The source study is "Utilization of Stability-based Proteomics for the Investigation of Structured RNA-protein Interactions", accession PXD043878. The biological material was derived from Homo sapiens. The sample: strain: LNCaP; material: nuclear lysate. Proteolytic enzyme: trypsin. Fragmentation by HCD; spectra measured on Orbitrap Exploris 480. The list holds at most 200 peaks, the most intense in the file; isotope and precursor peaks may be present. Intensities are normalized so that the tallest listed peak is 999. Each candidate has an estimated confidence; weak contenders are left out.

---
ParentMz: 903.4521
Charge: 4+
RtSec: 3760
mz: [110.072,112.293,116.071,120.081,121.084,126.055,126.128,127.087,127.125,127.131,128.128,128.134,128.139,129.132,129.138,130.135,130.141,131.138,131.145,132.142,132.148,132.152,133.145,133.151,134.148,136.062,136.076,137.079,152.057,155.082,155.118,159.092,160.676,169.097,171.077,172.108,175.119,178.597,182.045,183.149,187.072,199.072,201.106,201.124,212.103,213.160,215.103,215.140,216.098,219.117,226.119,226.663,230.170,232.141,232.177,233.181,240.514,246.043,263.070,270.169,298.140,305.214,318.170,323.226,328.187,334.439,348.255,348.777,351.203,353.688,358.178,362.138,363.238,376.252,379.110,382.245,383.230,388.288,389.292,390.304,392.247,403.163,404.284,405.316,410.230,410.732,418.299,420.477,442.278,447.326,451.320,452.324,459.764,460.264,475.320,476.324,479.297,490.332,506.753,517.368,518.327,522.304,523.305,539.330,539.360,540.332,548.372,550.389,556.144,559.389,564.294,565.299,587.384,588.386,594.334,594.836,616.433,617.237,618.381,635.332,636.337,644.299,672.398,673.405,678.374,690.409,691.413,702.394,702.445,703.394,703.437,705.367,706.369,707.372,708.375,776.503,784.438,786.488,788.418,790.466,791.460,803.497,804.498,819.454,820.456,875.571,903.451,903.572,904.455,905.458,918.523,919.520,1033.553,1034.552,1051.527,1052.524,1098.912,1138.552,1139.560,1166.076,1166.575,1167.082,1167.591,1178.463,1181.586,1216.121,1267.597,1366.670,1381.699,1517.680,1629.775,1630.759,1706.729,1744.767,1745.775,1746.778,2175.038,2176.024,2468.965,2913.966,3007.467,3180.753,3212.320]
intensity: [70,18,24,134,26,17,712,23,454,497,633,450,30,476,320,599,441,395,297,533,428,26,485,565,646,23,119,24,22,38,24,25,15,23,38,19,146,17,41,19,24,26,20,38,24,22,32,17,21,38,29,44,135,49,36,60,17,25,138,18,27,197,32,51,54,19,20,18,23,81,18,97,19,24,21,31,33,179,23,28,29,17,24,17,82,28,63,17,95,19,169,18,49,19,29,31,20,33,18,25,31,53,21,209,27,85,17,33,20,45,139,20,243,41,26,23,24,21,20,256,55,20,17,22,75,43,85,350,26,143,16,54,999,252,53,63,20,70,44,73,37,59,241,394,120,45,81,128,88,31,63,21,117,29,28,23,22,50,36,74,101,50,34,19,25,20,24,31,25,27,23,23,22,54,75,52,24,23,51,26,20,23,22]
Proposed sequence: [TMTpro]-SGDAAIVDM[Oxidation]VPGK[TMTpro]PMC[Trioxidation]VESFSDYPPLGR
Confidence: 0.70
Not ruled out: [TMTpro]-SGDAAIVDMVPGK[TMTpro]PM[Oxidation]C[Trioxidation]VESFSDYPPLGR, probability 0.15
Precursor neutral mass: 3609.779 Da
Matched peaks for the first candidate: 120.081 [imm(F)]; 121.084 [imm(F) 13C]; 126.128 [tag reporter]; 127.087 [int(PG-CO)]; 127.125 [tag reporter]; 127.131 [tag reporter]; 128.128 [tag reporter]; 128.134 [tag reporter]; 128.139 [tag reporter]; 129.132 [tag reporter]; 129.138 [tag reporter]; 130.135 [tag reporter]; 130.141 [tag reporter]; 131.138 [tag reporter]; 131.145 [tag reporter]; 132.142 [tag reporter]; 132.148 [tag reporter]; 132.152 [tag reporter]; 133.145 [tag reporter]; 133.151 [tag reporter]; 134.148 [tag reporter]; 136.076 [imm(Y)]; 137.079 [imm(Y) 13C]; 155.082 [int(PG)]; 175.119 [y1]; 187.072 [int(DA)]; 213.160 [int(IV)]; 215.103 [int(VD)]; 232.141 [y2]; 263.070 [int(DM[Oxidation])]; 270.169 [y5++]; 305.214 [tag ion]; 328.187 [int(IVD)]; 358.178 [int(YPP)]; 362.138 [int(VDM[Oxidation])]; 392.247 [b1]; 442.278 [y4]; 490.332 [int(GK[TMTpro])]; 522.304 [y5-NH3]; 523.305 [y5-NH3 13C]; 539.330 [y5]; 540.332 [y5 13C]; 564.294 [b3]; 565.299 [b3 13C]; 587.384 [int(PGK[TMTpro])]; 588.386 [int(PGK[TMTpro]) 13C]; 635.332 [b4]; 636.337 [b4 13C]; 678.374 [a5]; 702.394 [y6]; 703.394 [y6 13C]; 706.369 [b5]; 707.372 [b5 13C]; 708.375 [b5 13C2]; 791.460 [a6]; 819.454 [b6]; 820.456 [b6 13C]; 903.451 [precursor++++]; 918.523 [b7]; 919.520 [b7 13C]; 1033.553 [b8]; 1034.552 [b8 13C]; 1051.527 [y9]; 1052.524 [y9 13C]; 1138.552 [y10]; 1139.560 [y10 13C]; 1267.597 [y11]; 1366.670 [y12]